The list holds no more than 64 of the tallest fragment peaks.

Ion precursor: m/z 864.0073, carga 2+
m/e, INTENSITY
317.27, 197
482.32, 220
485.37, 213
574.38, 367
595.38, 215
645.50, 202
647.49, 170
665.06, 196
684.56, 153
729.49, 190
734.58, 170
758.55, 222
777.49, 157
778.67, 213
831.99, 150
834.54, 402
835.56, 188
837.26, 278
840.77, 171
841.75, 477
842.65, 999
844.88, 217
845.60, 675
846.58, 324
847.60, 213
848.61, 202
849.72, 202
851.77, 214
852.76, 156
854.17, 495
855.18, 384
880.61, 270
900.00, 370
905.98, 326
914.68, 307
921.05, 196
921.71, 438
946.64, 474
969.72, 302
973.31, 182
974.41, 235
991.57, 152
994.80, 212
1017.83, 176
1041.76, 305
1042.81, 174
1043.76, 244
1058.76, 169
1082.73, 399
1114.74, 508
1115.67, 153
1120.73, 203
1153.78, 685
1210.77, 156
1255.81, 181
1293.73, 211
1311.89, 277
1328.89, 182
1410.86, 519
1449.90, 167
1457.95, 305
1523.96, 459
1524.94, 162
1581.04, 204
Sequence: (cam)-LVETLAERIAGTVLGK (85%); alternatively another sequence or form (15%)
Elemental formula: C76H135N21O24
Monoisotopic mass: 1725.9989 Da
Precursor mass error: +0.7 ppm
Protein: Dihydroneopterin aldolase (folB, P28823)
Position in protein: 71-86
Order taken from the database: L1-V2, T4-L5, T12-V13
Fragment assignments:
- 317.27: y(3)
- 482.32: b(4)-H2O
- 485.37: b(8)++
- 574.38: y(6)
- 595.38: b(5)-H2O
- 645.50: y(7)
- 665.06: y(13)++
- 684.56: b(6)
- 729.49: y(14)++
- 758.55: y(8)
- 914.68: y(9)
- 969.72: b(8)
- 1043.76: y(10)
- 1082.73: b(9)
- 1114.74: y(11)
- 1115.67: y(11) iso1
- 1153.78: b(10)
- 1210.77: b(11)
- 1293.73: b(12)-H2O
- 1311.89: b(12) or y(13)-NH3
- 1328.89: y(13)
- 1410.86: b(13)
- 1457.95: y(14)
- 1523.96: b(14)
- 1524.94: b(14) iso1
- 1581.04: b(15)

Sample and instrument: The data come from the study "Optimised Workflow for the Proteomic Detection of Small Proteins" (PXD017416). Organism(s): Bacillus subtilis subsp. subtilis str. 168. Recorded for this sample: strain: 168 trp+; material: cells (intracellular proteins); extract: Lys-C digest; method: LTQ Orbitrap Elite, CID. Fragmentation mode: CID. Expect fragment mass errors of up to 0.5 m/z.